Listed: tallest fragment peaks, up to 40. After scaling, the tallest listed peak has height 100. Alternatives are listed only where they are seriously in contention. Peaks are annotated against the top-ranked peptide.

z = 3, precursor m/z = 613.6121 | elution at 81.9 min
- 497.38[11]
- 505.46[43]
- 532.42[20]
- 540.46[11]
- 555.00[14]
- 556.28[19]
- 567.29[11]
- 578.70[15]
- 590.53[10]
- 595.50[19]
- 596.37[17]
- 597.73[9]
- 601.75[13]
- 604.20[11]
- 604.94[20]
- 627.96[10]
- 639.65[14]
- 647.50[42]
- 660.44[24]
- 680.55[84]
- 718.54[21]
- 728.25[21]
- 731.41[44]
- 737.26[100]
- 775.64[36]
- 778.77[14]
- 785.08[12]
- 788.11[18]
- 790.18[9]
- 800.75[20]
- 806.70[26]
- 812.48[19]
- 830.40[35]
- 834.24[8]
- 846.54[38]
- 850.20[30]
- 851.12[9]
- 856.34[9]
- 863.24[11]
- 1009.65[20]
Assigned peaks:
y4+	532.42
y5+ +Q	660.44
y7+ +DA	846.54
y8+ +Y	1009.65
y8++	505.46
y13++	788.11
b7+	830.40
b8++ +Y	497.38
b10++ +DA	590.53
b7-H2O+	812.48
y9++ or b9++	555.00
b6+ or y6+	731.41
Assignment: TYSSYEVYDAQFTEK(+8.01) (99%)
Chemical formula: C77[13C]6H115N15[15N]2O30
Theoretical neutral mass: 1837.8138 Da
Precursor mass error: +0.4 ppm
Intensity explained: 32%
Protein: Putative universal stress protein SAV1710 (SAV1710, Q99TF3)
Location: 45-59
Species: Staphylococcus aureus

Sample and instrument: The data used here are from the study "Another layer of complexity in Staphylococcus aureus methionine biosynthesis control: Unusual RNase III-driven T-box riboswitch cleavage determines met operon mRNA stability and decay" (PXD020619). Species of origin: Staphylococcus aureus subsp. aureus str. Newman. Protease: trypsin. Fragmentation used: CID. MS2 resolution: low (0.5 m/z tolerance).